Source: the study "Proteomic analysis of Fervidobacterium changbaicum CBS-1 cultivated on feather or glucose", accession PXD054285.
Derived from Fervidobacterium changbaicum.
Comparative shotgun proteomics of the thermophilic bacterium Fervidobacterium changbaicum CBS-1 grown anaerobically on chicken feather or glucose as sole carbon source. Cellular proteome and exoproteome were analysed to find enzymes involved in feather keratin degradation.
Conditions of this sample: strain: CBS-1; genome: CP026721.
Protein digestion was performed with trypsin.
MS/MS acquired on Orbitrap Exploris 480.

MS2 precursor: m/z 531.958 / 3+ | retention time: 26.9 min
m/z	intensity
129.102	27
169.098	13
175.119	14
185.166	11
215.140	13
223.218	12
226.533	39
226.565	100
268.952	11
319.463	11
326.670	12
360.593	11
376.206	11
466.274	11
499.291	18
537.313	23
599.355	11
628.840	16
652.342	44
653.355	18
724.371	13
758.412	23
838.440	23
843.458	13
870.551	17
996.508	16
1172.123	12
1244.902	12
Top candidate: KQELVSASVDAYKR (likely); else KQEIVSASVDAYKR (long shot)
Measured neutral mass: 1592.852 Da
Peak identities for the leading candidate:
175.119,y1
326.670,y5++
376.206,y6++
466.274,y3
499.291,b4
537.313,y4
652.342,y5
724.371,y13-H2O++
838.440,y7
843.458,b8
996.508,y9